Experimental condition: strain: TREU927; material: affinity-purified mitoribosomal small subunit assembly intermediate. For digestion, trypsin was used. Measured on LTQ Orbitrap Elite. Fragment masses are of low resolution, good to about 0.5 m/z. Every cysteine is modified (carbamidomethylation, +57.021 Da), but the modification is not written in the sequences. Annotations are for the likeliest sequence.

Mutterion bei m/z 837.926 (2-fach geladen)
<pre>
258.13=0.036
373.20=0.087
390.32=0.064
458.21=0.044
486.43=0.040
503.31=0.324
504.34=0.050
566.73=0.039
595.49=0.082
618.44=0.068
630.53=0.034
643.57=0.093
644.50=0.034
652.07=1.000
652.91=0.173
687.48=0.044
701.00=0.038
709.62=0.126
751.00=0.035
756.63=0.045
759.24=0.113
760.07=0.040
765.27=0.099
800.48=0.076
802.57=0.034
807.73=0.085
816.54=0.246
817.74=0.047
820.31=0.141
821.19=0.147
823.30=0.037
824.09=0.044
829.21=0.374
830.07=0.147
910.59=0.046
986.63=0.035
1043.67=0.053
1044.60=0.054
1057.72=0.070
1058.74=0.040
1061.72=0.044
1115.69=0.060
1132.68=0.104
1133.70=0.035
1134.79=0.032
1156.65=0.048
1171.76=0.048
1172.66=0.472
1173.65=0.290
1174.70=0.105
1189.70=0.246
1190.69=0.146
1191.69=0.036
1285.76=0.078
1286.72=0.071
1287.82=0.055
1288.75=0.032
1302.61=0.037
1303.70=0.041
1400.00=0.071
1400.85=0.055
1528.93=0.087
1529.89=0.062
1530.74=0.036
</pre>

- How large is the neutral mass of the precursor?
  1673.837 Da, calculated as (m/z − 1.00728) × 2.

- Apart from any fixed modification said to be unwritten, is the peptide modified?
  No modification to report.

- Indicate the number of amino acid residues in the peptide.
  15 residues in total.

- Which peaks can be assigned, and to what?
  y3+ +NEK 390.32; y4+ +L 503.31; y5+ +D 618.44; y9+ 1132.68; y10+ +G 1189.70; y10++ 595.49; y11++ +I 652.07; y12++ +D 709.62; y13++ +V 759.24; y14++ +S 802.57; b4+ 373.20; b9+ 910.59; b10+ +F 1057.72; b11+ +D 1172.66; b14+ +LNE 1528.93; y9-NH3+ 1115.69; y10-H2O+ 1171.76; y6+ or b14++ 765.27; prec-H2O++ 829.21; y4+ isotope 504.34; b10+ isotope 1058.74; y9+ isotope 1133.70; b11+ isotope 1173.65; y10+ isotope 1190.69; b14+ isotope 1529.89

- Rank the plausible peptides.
  ASVDIGPNRFDLNEK
Reliability: 0.99
Runners-up: -

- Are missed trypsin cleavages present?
  It contains 1, located after R9.

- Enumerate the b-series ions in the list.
  b4, b9, b10, b11 and b14.